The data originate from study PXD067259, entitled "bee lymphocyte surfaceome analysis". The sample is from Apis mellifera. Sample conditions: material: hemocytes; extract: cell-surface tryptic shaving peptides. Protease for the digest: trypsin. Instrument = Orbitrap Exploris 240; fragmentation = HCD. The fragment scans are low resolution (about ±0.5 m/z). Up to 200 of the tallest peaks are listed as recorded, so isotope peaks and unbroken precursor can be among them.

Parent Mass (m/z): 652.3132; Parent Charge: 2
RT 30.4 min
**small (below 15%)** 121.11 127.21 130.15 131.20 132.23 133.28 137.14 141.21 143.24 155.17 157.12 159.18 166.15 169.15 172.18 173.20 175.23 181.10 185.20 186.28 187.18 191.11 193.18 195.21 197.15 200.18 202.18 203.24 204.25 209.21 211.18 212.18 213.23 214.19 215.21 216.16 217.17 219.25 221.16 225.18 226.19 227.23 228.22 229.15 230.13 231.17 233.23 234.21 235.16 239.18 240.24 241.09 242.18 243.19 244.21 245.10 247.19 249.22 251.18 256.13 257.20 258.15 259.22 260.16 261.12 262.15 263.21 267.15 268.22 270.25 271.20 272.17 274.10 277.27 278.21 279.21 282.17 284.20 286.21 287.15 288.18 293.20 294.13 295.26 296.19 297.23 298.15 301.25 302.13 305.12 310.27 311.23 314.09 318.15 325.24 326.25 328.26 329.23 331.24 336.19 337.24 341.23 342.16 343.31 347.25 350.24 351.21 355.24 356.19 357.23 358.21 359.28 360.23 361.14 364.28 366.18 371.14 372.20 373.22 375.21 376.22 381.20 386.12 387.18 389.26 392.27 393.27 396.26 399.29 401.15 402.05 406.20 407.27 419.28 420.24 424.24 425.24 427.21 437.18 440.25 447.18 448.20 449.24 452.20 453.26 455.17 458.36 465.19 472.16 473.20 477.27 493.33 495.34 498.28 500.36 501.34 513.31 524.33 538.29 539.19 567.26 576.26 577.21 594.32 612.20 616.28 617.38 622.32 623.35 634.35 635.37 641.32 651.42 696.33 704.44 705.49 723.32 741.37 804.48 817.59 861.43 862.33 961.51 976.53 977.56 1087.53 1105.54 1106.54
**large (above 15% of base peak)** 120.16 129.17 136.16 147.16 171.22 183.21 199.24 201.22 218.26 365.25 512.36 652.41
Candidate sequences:
- VVEDGYEFFAK, probability 99%
PTMs: none
Calculated monoisotopic mass: 1302.6132 Da
Precursor mass error: -1.1 ppm
Matched intensity: 29%
Bonds covered: 9 of 10
Stretches of unproven order: none
Peak assignments: y1 147.16; y2 218.26; y3 365.25; y4 512.36; y5 641.32; y6 804.48; y7 861.43; y8 976.53; y9 1105.54; b2 199.24; b3 328.26; b5 500.36; y1-H2O 129.17; y2-NH3 201.22; y5-H2O 623.35; y9-H2O 1087.53; b3-H2O 310.27; a2 171.22; Imm-F 120.16; Imm-Y 136.16; y4 13C 513.31; y7 13C 862.33; y8 13C 977.56; y9 13C 1106.54